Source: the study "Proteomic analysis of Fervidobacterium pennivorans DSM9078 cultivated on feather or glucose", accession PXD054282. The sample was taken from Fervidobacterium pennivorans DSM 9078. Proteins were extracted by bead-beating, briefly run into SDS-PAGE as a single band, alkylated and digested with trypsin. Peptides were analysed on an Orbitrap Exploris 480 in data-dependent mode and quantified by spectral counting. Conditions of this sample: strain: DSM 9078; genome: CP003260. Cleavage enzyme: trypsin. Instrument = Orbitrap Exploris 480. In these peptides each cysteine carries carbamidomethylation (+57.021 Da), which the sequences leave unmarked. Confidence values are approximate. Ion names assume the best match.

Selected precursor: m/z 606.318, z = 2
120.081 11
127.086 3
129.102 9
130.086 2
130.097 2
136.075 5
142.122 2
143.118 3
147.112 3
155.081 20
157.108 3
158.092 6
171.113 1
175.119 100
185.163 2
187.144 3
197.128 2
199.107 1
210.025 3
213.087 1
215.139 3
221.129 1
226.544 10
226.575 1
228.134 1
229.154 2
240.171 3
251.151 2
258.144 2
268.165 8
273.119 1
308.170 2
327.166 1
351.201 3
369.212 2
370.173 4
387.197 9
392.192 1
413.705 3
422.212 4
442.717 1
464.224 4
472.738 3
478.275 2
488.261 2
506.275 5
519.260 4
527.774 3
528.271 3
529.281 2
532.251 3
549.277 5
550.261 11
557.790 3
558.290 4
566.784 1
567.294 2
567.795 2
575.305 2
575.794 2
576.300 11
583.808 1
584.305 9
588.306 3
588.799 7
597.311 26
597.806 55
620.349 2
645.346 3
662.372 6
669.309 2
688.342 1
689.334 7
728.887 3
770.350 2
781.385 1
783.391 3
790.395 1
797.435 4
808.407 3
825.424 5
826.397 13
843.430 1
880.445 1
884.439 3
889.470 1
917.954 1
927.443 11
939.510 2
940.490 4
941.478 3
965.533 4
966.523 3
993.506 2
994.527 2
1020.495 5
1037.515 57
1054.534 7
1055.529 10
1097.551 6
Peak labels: 175.119 -> y1; 387.197 -> y3; 550.261 -> y4; 422.212 -> y6²⁺; 472.738 -> y7²⁺; 529.281 -> y8²⁺; 557.790 -> y9²⁺; 155.081 -> b2; 268.165 -> b3; 369.212 -> b4; 506.275 -> b5; 662.372 -> b6; 1037.515 -> b9; 519.260 -> b9²⁺; 157.108 -> y1-H2O; 158.092 -> y1-NH3; 273.119 -> y2-NH3; 370.173 -> y3-NH3; 532.251 -> y4-H2O; 689.334 -> y5-NH3; 826.397 -> y6-NH3; 413.705 -> y6-NH3²⁺; 927.443 -> y7-NH3; 464.224 -> y7-NH3²⁺; 1097.551 -> y9-NH3; 549.277 -> y9-NH3²⁺; 351.201 -> b4-H2O; 488.261 -> b5-H2O; 645.346 -> b6-NH3; 808.407 -> b7-NH3; 1020.495 -> b9-NH3; 127.086 -> a2; 240.171 -> a3; 478.275 -> a5; 597.311 -> parent-H2O²⁺; 597.806 -> parent-NH3²⁺; 143.118 -> internal GL-CO; 171.113 -> internal GL; 187.144 -> internal LT-CO; 197.128 -> internal LT-H2O; 213.087 -> internal PD; 215.139 -> internal LT; 136.075 -> immonium Y; 558.290 -> y9²⁺ M+1
Ranked matches:
1. PGLTHRYPDR: firm, 99%
Formula: C53H82N18O15
Calculated mass: 1210.6207 Da
Explained intensity: 71%
Bonds covered: 8 of 9
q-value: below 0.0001